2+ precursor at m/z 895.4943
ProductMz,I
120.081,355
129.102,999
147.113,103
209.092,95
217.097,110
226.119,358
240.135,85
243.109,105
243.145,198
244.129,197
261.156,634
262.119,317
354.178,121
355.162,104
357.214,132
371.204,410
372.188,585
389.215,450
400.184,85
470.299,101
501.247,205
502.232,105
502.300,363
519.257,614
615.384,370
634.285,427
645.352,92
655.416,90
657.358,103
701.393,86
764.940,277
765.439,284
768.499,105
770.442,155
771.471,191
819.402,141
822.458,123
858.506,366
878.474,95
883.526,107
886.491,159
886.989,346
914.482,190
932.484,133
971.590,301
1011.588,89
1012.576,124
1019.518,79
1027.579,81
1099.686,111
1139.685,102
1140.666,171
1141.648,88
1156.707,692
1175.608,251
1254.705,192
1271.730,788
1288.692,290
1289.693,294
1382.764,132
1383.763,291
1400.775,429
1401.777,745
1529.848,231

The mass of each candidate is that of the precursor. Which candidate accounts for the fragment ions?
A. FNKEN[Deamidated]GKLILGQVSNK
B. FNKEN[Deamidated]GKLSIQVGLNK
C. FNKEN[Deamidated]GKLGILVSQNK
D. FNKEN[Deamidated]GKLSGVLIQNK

FNKEN[Deamidated]GKLSGVLIQNK, labeled D. b and y ions matched in the spectrum: 17 for A, 19 for B, 20 for C and 24 for D.

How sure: 99%
Peak labels: 129.102 y1-18, 1271.730 y12, 1401.777 b13, 1156.707 y11, 261.156 y2, 519.257 b4, 372.188 int(NKE), 389.215 y3, 1400.775 y13, 634.285 b5, 371.204 y3-18, 615.384 y5, 858.506 y8, 502.300 y4, 120.081 imm. F, 886.989 p-17^2+, 262.119 b2, 971.590 y9, 1289.693 b12 M+1, 1383.763 b13-18, 1288.692 b12, 765.439 y14^2+ M+1, 764.940 y14^2+, 1175.608 b11, 1529.848 b14, 501.247 b4-18, 243.145 y2-18, 244.129 y2-17, 1254.705 y12-17, 771.471 y7, 914.482 b8-18, 886.491 p-18^2+, 819.402 b7, 932.484 b8, 357.214 int(LSGV), 1382.764 y13-18, 354.178 int(NKE-18), 1099.686 y10, 243.109 int(QN), 502.232 b4-17, 147.113 y1, 1139.685 y11-17, 701.393 b13^2+, 1019.518 b9